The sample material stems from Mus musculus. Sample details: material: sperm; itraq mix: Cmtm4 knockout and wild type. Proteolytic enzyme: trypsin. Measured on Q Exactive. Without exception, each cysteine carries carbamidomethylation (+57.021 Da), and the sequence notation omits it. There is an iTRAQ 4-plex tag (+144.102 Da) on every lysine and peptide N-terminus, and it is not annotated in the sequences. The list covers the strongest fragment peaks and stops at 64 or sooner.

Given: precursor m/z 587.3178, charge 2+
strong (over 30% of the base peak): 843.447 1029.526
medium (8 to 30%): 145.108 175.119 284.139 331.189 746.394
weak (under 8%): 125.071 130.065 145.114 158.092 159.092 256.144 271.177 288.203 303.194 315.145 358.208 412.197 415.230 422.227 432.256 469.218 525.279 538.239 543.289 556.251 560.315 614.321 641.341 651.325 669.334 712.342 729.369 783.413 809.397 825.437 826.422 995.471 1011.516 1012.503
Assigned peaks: y1 +R (175.12) | y2 +L (288.20) | y4 +GS (432.26) | y5 +Q (560.32) | y6 +W (746.39) | y7 +P (843.45) | y7^2+ (422.23) | b1 +W (331.19) | b3 +PW (614.32) | y1-NH3 (158.09) | y2-NH3 (271.18) | y3-NH3 (358.21) | y4-NH3 (415.23) | y5-NH3 (543.29) | y6-NH3 (729.37) | y7-H2O (825.44) | y7-NH3 (826.42) | a1 (303.19) | internal-PW-CO (256.14) | internal-PW (284.14) | internal-WQ (315.15) | internal-PWQ (412.20) | internal-PWQG (469.22) | internal-PWQGS (556.25) | internal-PWQGSL (669.33) | immonium W (159.09) | intact tag (145.11)
Match: WPWQGSLR
Assignment confidence: confident, 99%
Modifications: only the fixed ones; Elemental formula: C53[13C]3H80N15[15N]O12; Calculated mass: 1172.6213 Da; Intensity explained: 78%; Bond coverage: 6 of 7; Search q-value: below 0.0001; Protein match: Testisin (Prss21, Q9JHJ7); Precursor neutral mass: 1172.621 Da; Order taken from the database: G5-S6